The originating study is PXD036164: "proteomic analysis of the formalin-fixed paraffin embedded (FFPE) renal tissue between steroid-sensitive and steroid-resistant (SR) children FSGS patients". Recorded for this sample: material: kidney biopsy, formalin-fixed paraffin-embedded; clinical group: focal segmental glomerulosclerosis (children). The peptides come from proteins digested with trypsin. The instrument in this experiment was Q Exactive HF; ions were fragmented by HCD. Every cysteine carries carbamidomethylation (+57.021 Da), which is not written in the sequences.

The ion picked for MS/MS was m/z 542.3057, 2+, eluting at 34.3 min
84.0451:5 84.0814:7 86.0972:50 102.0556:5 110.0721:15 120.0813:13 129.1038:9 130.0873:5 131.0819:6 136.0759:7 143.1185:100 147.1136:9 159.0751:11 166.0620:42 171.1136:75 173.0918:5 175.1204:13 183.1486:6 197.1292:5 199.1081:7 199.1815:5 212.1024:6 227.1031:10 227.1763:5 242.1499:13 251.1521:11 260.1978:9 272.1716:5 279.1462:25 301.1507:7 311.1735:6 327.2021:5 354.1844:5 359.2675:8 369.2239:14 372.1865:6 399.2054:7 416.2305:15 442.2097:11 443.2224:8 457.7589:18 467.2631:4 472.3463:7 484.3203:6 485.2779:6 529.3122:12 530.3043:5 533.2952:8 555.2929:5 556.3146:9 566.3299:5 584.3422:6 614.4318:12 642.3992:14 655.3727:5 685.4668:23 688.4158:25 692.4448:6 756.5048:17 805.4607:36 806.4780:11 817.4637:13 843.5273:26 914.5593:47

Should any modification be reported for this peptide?
Yes - formylation on the N-terminus.

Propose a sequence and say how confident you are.
(fo)-HIYLLPSGR 0.85

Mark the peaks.
imm L/I 86.10 | b1 166.06 | y7 805.46 | b2 279.15 | y4 416.23 | imm H 110.07 | y6 642.40 | y1 175.12 | y5 529.31 | b3 442.21 | a2 251.15 | parent-H2O(2+) 533.30 | imm Y 136.08 | y4-NH3 399.21 | b4 555.29

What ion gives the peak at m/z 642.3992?
The ion y6 accounts for m/z 642.3992: the last 6 residues (LLPSGR), charge 1+.

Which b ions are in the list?
b1, b2, b3 and b4.